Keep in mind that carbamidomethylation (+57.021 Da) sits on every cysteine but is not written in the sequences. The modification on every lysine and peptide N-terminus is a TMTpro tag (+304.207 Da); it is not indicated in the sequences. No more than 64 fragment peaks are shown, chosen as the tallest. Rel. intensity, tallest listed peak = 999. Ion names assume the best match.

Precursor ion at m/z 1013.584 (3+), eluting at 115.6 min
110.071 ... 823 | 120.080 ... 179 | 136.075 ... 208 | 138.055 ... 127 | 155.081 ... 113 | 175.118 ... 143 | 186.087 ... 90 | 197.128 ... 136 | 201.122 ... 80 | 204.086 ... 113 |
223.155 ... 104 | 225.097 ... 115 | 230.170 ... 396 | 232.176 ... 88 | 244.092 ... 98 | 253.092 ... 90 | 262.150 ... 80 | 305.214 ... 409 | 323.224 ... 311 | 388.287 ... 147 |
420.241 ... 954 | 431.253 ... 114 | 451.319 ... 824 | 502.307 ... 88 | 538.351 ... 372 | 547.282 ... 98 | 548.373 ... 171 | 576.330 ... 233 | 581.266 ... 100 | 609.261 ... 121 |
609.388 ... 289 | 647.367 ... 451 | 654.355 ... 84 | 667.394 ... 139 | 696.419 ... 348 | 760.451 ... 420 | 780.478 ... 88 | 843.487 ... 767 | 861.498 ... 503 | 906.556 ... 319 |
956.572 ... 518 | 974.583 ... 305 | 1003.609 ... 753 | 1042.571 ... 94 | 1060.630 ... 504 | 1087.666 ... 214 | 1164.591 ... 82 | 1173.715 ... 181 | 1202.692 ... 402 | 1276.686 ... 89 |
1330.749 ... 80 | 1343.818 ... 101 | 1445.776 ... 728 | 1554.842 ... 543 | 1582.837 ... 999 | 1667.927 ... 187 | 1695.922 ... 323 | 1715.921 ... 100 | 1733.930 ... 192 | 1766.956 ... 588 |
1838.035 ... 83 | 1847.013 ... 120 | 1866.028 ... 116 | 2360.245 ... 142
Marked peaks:
mz,ion
451.319,y1
538.351,y2
609.388,y3
696.419,y4
906.556,y6
1003.609,y7
502.307,y7^2+
1060.630,y8
1173.715,y9
1343.818,y11
420.241,b1
576.330,b3
647.367,b4
760.451,b5
861.498,b6
974.583,b7
1087.666,b8
1202.692,b9
1330.749,b10
1445.776,b11
1582.837,b12
1695.922,b13
1766.956,b14
1866.028,b15
843.487,b6-18
956.572,b7-18
1554.842,a12
1667.927,a13
1838.035,a15
155.081,GP internal
201.122,LS internal
225.097,DH-28 internal
244.092,DQ internal
253.092,DH internal
110.071,imm. H
305.214,cleaved tag
Assignment: N[Deamidated]GVALTILDQDHIAVLGPPLSASK (99%)
Chemical formula: C124[13C]14H230N30[15N]4O41
Calculated monoisotopic mass: 3037.7309 Da
Share of listed intensity explained: 78%
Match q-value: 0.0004
Protein: Nucleolar protein 11 (Nol11, Q8BJW5)
Precursor neutral mass: 3037.730 Da
Order not fixed by the main ion series: G2-V3, P19-L20

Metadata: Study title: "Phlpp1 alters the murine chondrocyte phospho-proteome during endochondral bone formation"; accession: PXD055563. The analysed material came from Mus musculus. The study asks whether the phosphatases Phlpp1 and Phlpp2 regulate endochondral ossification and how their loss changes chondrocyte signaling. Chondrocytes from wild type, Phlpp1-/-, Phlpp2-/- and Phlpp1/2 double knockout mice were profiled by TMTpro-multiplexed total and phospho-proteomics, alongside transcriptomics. Recorded for this sample: material: chondrocytes; extract: total protein (unenriched); fraction: 09. The protease here was trypsin. The spectra were recorded on Orbitrap Fusion Lumos.